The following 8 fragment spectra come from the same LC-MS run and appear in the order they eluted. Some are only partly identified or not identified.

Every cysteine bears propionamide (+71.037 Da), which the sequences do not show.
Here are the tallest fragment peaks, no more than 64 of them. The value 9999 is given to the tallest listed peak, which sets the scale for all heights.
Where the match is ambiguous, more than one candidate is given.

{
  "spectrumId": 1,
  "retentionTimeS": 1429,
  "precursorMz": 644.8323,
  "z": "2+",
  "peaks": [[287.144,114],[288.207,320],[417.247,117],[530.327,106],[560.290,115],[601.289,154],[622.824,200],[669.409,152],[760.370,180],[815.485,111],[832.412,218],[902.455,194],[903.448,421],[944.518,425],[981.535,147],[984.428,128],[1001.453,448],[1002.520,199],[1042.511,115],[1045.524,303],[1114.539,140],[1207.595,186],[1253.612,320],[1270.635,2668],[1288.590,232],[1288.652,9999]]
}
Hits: {"QTDEERLELR": "fairly high, 90%"}
Elemental formula: C52H89N17O21
Explained intensity: 68%
Order not shown by the fragments: Q1-D3, E5-R6
Marked peaks: {"y2": 288.207, "y3": 417.247, "y4": 530.327, "y6": 815.485, "y7": 944.518, "b8": 1001.453, "b9": 1114.539, "y5-NH3": 669.409, "y8-NH3": 1042.511, "b8-NH3": 984.428, "p": 1288.652}

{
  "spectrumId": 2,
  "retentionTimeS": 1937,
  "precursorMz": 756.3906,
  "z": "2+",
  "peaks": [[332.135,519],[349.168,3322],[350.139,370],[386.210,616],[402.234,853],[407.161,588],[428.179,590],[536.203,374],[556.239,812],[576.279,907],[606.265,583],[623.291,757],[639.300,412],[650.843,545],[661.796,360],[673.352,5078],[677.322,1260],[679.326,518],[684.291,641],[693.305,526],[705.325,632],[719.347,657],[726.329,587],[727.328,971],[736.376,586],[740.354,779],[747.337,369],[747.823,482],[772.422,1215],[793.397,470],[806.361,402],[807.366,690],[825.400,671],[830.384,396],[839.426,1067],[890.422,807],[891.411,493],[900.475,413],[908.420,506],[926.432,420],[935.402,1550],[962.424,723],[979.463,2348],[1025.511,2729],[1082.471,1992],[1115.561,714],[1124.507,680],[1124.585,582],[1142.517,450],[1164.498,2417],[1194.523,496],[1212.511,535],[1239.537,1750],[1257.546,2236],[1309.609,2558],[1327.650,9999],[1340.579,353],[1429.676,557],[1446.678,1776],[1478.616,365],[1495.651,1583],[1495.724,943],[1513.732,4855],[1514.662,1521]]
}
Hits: {"ALPDSQQVPSSPASK": "fairly high, 90%"}
Elemental formula: C64H106N18O24
Explained intensity: 28%
Order not shown by the fragments: A1-L2, P3-D4, S5-Q6, P9-S11, P12-K15
Marked peaks: {"y4": 402.234, "y7": 673.352, "y8": 772.422, "y9": 900.475, "y11": 1115.561, "y13": 1327.650, "b7": 740.354, "b8": 839.426, "internal PDSQ": 428.179, "internal PDSQQ": 556.239}

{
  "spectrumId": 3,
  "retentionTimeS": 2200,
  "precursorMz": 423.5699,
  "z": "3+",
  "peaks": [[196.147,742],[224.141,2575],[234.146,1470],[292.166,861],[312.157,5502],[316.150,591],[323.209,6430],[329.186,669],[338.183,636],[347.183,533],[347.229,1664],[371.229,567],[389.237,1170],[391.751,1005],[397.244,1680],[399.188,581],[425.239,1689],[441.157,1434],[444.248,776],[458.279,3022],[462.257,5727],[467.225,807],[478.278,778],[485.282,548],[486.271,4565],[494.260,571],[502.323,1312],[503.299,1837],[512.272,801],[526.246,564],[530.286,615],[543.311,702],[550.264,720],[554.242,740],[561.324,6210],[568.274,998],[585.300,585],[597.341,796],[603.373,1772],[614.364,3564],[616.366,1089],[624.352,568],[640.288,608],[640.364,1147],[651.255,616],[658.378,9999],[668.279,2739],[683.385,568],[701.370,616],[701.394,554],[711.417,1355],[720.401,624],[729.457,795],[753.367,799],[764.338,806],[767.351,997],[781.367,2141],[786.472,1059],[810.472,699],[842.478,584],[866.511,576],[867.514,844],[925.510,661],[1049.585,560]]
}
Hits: {"VCEHLNLLEK": "fairly high, 90%"}
Elemental formula: C55H93N15O17S
Explained intensity: 9%
Order not shown by the fragments: C2-E3, L8-K10
Marked peaks: {"y3": 389.237, "y4": 502.323, "y5": 616.366, "y6": 729.457, "y7": 866.511, "y9++": 585.300, "b6": 767.351, "y3-H2O": 371.229, "y7-NH3++": 425.239}

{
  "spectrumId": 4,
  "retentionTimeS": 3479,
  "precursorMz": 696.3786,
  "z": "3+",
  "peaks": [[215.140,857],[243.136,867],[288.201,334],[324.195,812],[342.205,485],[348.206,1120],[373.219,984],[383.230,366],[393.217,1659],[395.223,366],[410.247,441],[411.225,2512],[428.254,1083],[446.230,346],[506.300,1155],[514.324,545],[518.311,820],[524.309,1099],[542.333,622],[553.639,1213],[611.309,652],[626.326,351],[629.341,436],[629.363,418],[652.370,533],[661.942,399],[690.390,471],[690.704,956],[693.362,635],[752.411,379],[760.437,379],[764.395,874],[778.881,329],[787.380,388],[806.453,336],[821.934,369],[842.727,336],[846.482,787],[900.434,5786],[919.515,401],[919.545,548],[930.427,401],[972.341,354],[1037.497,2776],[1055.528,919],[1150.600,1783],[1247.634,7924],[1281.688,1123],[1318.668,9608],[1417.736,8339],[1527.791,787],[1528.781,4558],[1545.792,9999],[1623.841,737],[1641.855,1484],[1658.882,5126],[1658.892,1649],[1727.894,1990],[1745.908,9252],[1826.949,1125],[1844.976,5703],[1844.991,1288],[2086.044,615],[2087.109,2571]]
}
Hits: {"EIVSLQVAPLHPCQQPTR": "high, 99%"}
Elemental formula: C91H151N27O27S
Explained intensity: 80%
Order not shown by the fragments: E1-I2, P9-L10, P12-C13, P16-R18
Marked peaks: {"y3": 373.219, "y5": 629.341, "y7": 900.434, "y8": 1037.497, "y10": 1247.634, "y11": 1318.668, "y12": 1417.736, "y13": 1545.792, "y14": 1658.882, "y15": 1745.908, "y16": 1844.976, "b2": 243.136, "b3": 342.205, "y13-H2O": 1527.791, "y13-NH3": 1528.781, "y13-H2O++": 764.395, "y14-NH3": 1641.855, "y15-H2O": 1727.894, "y16-H2O": 1826.949, "b3-H2O": 324.195, "b4-H2O": 411.225, "b5-H2O": 524.309, "b6-H2O": 652.370, "b7-NH3": 752.411, "b9-H2O": 919.515, "a2": 215.140, "p-NH3+++": 690.704, "p": 2087.109, "internal PLH": 348.206, "internal VSLQ": 428.254}

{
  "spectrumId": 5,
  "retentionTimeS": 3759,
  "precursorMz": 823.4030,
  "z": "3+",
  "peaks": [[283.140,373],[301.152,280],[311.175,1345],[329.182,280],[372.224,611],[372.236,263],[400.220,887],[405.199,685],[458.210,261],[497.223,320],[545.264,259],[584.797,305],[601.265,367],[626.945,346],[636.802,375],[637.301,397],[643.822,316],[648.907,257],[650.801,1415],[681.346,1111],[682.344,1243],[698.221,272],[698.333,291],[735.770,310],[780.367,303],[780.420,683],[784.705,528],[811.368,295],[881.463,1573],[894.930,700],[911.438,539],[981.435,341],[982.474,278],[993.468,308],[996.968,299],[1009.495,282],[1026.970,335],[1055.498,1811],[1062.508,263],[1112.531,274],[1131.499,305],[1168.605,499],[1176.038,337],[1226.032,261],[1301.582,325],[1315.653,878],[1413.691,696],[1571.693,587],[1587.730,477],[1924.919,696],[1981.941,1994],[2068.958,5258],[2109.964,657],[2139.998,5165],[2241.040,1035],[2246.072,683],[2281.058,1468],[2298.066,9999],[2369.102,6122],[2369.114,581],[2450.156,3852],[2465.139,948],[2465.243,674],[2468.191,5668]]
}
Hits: {"VAGTASGTQHAGDFICTVYLEEK": "high, 99%"}
Elemental formula: C107H166N28O37S
Explained intensity: 74%
Order not shown by the fragments: T8-D13, Y19-L20, E21-K23
Marked peaks: {"y3": 405.199, "y5": 681.346, "y6": 780.420, "y7": 881.463, "y8": 1055.498, "y9": 1168.605, "y9++": 584.797, "y10": 1315.653, "y16": 1924.919, "y17": 1981.941, "y18": 2068.958, "y19": 2139.998, "y20": 2241.040, "y21": 2298.066, "y22": 2369.102, "b4": 329.182, "b5": 400.220, "b14++": 650.801, "b15": 1413.691, "b16": 1587.730, "y17-H2O++": 982.474, "y20-NH3++": 1112.531, "y21-NH3": 2281.058, "y22-H2O++": 1176.038, "b4-H2O": 311.175, "b15-H2O++": 698.333, "a5": 372.224, "p": 2468.191, "internal AGTA": 301.152}

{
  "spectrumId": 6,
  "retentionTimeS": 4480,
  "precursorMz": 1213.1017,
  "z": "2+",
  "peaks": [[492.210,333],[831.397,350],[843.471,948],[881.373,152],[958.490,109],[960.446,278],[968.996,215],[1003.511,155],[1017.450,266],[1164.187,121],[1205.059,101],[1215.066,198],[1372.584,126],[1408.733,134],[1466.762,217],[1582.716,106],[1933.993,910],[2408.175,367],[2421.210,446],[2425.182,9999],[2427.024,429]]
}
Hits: {"GAEYAPLEEGPEEPLPLGNTSVR": "fairly high, 90%"}
Elemental formula: C106H165N27O38
Explained intensity: 85%
Order not shown by the fragments: G1-A5, P6-E8, P11-E13, P14-L15, P16-R23
Marked peaks: {"y8": 843.471, "y13": 1408.733, "y18": 1933.993, "b5": 492.210, "b8": 831.397, "b9": 960.446, "b10": 1017.450, "b13": 1372.584, "b15": 1582.716, "y18-H2O++": 958.490, "p": 2425.182}

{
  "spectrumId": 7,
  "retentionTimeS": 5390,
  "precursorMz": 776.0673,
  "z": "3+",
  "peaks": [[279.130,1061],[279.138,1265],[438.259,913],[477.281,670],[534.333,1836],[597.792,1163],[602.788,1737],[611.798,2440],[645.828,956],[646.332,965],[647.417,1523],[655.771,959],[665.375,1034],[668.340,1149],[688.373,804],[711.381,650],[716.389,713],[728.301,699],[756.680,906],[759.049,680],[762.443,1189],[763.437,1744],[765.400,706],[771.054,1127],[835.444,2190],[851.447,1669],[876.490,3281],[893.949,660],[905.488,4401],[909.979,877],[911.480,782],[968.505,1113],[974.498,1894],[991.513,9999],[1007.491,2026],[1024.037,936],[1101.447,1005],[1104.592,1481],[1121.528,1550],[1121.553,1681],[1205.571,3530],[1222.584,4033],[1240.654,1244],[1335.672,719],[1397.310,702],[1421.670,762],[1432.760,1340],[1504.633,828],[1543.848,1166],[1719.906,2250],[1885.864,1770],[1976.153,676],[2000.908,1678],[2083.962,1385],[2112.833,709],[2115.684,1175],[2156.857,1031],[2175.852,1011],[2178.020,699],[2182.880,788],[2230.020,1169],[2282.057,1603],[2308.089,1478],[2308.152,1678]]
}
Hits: {"SRM(ox)LRFPSGSSSPNILASFAGK": "low, 60%"}
Marked peaks: {"y11": 1104.592, "y14": 1335.672, "y14++": 668.340, "y19++": 968.505, "b11": 1222.584, "b11++": 611.798, "b11-H2O++": 602.788}

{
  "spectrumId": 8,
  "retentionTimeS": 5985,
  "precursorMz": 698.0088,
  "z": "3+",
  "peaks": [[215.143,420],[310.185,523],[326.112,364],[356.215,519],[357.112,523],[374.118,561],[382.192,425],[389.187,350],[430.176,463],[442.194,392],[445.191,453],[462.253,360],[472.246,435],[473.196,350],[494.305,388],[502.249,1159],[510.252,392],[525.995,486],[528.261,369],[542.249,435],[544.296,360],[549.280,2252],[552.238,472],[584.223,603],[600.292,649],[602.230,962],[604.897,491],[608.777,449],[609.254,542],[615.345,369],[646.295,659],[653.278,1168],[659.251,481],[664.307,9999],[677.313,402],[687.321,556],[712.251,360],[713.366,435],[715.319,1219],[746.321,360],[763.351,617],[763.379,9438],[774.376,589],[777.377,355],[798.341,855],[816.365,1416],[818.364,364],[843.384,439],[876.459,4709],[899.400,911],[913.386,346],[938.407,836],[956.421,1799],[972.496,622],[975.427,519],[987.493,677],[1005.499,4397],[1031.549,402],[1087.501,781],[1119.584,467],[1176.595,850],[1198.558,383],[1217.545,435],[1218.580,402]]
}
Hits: {"DIEDELTTGLELVDSCIR": "high, 99%"}
Elemental formula: C87H146N22O35S
Explained intensity: 68%
Order not shown by the fragments: D1-D4, T8-L10, C16-R18
Marked peaks: {"y3": 462.253, "y4": 549.280, "y5": 664.307, "y6": 763.379, "y6++": 382.192, "y7": 876.459, "y8": 1005.499, "b4": 473.196, "b5": 602.230, "b6": 715.319, "b7": 816.365, "b10": 1087.501, "y5-H2O": 646.295, "y8-H2O": 987.493, "b5-H2O": 584.223, "b7-H2O": 798.341, "b8-H2O": 899.400, "b9-H2O": 956.421, "b11-H2O": 1198.558, "a4": 445.191, "a6": 687.321, "internal LEL": 356.215, "internal EDE": 374.118}

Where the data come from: Sample species: Homo sapiens. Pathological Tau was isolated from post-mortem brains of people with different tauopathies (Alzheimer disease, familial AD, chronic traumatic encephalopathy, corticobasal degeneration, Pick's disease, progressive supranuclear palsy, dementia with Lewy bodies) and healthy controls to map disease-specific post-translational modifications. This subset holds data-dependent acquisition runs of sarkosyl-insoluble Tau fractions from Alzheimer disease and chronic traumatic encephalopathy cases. Protease for the digest: trypsin. The spectra were recorded on timsTOF Pro.